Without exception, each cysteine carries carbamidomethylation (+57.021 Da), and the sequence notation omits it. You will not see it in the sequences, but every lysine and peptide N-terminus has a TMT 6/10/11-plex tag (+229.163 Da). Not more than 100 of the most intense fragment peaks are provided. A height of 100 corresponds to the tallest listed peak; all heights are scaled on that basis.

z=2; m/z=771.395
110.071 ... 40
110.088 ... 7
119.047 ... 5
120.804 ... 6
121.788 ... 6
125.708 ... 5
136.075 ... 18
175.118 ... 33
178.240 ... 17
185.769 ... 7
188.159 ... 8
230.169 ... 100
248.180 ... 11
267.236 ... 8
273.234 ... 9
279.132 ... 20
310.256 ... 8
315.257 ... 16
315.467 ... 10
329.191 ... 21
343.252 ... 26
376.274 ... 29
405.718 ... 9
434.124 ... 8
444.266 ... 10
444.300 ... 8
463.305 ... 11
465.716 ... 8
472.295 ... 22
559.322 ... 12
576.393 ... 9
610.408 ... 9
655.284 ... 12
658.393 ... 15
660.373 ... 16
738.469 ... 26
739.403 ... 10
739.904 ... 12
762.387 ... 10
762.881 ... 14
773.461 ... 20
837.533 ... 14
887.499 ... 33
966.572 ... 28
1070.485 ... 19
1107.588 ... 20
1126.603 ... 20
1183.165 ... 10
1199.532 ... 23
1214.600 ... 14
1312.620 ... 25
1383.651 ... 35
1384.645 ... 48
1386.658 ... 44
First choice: LESTLNYGMER, confident, 99%
Bonds covered: 8 of 10
Species: Felis catus
Residues the ladder does not order: Y7-G8, M9-E10
Peak identities: 230.169 is whole tag | 175.118 is y1 | 887.499 is b6 | 343.252 is b1 | 1199.532 is y10 | 472.295 is b2 | 773.461 is b5 | 1107.588 is b8 | 1070.485 is y9 | 136.075 is immonium Y | 660.373 is b4 | 315.257 is a1 | 762.881 is parent-NH3++ | 559.322 is b3 | 655.284 is y5 | 762.387 is parent-H2O++ | 444.300 is a2

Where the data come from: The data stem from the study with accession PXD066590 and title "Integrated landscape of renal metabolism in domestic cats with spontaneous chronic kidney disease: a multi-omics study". Biological source: Felis catus. Tissue bead-beaten in RIPA, spiked with beta-lactoglobulin, reduced, alkylated, acetone precipitated, trypsin/Lys-C digested, TMT 6-plex labelled, pooled, RP and SCX cleaned; nanoLC-MS/MS on Orbitrap Fusion Lumos, three injections per TMT set. Proteolysis was carried out with trypsin. Spectra from Orbitrap Fusion Lumos.